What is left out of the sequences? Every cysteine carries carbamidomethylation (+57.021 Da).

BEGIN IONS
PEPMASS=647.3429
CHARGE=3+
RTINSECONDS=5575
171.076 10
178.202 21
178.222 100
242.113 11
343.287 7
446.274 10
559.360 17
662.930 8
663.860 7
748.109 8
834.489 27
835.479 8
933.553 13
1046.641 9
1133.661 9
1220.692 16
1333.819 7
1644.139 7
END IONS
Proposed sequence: STAMDTLSSLVFQLGK[+114.0429]K (90%)
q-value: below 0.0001; From protein: Serine/threonine-protein kinase mTOR (MTOR, P42345); Residues: 1171-1187; Protein's organism: Homo sapiens
Fragment ions: 171.076 is b2-H2O, 242.113 is b3-H2O, 446.274 is y3, 559.360 is y4, 834.489 is y6, 933.553 is y7, 1046.641 is y8, 1133.661 is y9, 1220.692 is y10

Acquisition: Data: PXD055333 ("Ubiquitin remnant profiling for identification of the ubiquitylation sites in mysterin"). Species of origin: Homo sapiens. The study maps ubiquitylation sites in the ubiquitin ligase mysterin by ubiquitin remnant (K-ε-GG) profiling. HEK293T cells transiently expressed FLAG-tagged wild-type mysterin or its RING finger, RZ finger, ATPase, or combined mutants, or an empty mock control, each in duplicate. The sample: strain: HEK293T; material: cells; genotype: mysterin RING finger mutant (H4014N) overexpression; extract: K-ε-GG ubiquitin remnant peptide enrichment. Protein digestion was performed with trypsin. Setup: Orbitrap Fusion Lumos, HCD.